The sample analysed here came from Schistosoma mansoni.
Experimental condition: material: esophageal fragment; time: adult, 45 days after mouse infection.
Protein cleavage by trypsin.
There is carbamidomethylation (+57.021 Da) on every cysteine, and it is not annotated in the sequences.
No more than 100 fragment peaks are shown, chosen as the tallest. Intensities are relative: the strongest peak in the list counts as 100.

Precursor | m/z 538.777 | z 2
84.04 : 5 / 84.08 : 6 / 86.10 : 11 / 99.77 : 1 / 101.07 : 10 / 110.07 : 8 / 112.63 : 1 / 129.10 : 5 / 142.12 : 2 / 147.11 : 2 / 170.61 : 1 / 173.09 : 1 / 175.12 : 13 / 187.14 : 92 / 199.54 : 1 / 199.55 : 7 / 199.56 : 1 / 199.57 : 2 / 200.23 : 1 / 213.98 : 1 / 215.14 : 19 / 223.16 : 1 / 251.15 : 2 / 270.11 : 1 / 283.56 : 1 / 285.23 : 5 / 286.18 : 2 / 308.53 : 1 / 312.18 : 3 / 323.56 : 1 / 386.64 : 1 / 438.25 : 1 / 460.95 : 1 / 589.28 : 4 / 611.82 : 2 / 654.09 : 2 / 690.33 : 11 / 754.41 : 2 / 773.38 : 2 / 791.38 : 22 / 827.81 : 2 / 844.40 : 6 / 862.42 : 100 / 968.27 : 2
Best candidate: TIATTNYHR
Chance of being right: 0.99
Monoisotopic mass: 1075.5411 Da | Share of listed intensity explained: 80% | Cleavages seen: 6 of 8 | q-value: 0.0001 | Neutral mass: 1075.539 Da
Explained peaks: 862.42 y7, 187.14 a2, 791.38 y6, 215.14 b2, 175.12 y1, 86.10 L/I immonium, 690.33 y5, 110.07 H immonium, 844.40 y7-H2O, 589.28 y4, 312.18 y2, 286.18 b3, 173.09 int(AT)